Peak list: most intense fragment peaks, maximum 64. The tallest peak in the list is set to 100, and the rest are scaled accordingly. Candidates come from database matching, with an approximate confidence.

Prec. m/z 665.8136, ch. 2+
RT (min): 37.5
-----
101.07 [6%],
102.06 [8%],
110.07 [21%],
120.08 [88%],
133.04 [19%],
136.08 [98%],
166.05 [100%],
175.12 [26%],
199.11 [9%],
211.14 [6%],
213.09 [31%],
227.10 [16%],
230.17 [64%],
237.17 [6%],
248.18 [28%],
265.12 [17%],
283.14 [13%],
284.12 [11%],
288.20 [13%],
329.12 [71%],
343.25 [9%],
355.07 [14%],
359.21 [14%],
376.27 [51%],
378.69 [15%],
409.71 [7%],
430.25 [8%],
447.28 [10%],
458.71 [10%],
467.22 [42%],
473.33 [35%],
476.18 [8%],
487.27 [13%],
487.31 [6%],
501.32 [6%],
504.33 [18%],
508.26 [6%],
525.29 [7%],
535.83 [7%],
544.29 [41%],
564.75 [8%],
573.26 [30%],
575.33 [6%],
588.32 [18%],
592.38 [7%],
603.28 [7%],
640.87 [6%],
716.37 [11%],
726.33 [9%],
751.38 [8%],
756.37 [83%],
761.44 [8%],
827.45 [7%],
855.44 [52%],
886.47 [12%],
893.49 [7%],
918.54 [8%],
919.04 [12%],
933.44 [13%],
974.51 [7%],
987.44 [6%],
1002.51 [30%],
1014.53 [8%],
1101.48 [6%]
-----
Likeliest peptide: (+229.16)-EANPDVFYM(+15.99) (99%)
Modified residues: a TMT 6/10/11-plex tag on the N-terminus and oxidation on M9 | Calculated monoisotopic mass: 1329.6114 Da | Share of listed intensity explained: 54% | Bond coverage: 7 of 8 | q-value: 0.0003 | Protein match: Branched-chain amino acid ABC transporter substrate-binding protein (DQK91_04950, A0A6P1ZNW6) | Precursor neutral mass: 1329.613 Da | Order not shown by the fragments: P4-D5
Peak annotations:
-----
101.07 [6%] "unassigned",
102.06 [8%] "Imm-E",
110.07 [21%] "unassigned",
120.08 [88%] "Imm-F",
133.04 [19%] "unassigned",
136.08 [98%] "Imm-Y",
166.05 [100%] "y1",
175.12 [26%] "unassigned",
199.11 [9%] "unassigned",
211.14 [6%] "unassigned",
213.09 [31%] "internal-PD",
227.10 [16%] "unassigned",
230.17 [64%] "intact tag",
237.17 [6%] "unassigned",
248.18 [28%] "unassigned",
265.12 [17%] "y2-CH4SO",
283.14 [13%] "unassigned",
284.12 [11%] "unassigned",
288.20 [13%] "unassigned",
329.12 [71%] "y2",
343.25 [9%] "unassigned",
355.07 [14%] "unassigned",
359.21 [14%] "b1",
376.27 [51%] "unassigned",
378.69 [15%] "unassigned",
409.71 [7%] "unassigned",
430.25 [8%] "b2",
447.28 [10%] "unassigned",
458.71 [10%] "unassigned",
467.22 [42%] "unassigned",
473.33 [35%] "unassigned",
476.18 [8%] "y3",
487.27 [13%] "unassigned",
487.31 [6%] "unassigned",
501.32 [6%] "unassigned",
504.33 [18%] "unassigned",
508.26 [6%] "unassigned",
525.29 [7%] "unassigned",
535.83 [7%] "unassigned",
544.29 [41%] "b3",
564.75 [8%] "unassigned",
573.26 [30%] "unassigned",
575.33 [6%] "unassigned",
588.32 [18%] "unassigned",
592.38 [7%] "unassigned",
603.28 [7%] "unassigned",
640.87 [6%] "unassigned",
716.37 [11%] "unassigned",
726.33 [9%] "unassigned",
751.38 [8%] "unassigned",
756.37 [83%] "b5",
761.44 [8%] "unassigned",
827.45 [7%] "a6",
855.44 [52%] "b6",
886.47 [12%] "unassigned",
893.49 [7%] "unassigned",
918.54 [8%] "unassigned",
919.04 [12%] "unassigned",
933.44 [13%] "unassigned",
974.51 [7%] "a7",
987.44 [6%] "unassigned",
1002.51 [30%] "b7",
1014.53 [8%] "unassigned",
1101.48 [6%] "unassigned"
-----

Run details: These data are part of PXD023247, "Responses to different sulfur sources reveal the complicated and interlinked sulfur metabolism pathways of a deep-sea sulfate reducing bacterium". Species of origin: Oceanidesulfovibrio marinus. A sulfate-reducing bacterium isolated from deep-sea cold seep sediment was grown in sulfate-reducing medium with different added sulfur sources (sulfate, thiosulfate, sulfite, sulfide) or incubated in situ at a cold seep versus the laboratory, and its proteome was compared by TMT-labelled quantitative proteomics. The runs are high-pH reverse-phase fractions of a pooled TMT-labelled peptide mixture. Conditions of this sample: run type: fraction series; strain: CS1; material: cells. Digestion: trypsin. Fragmentation was carried out by HCD, with Q Exactive Plus as the instrument.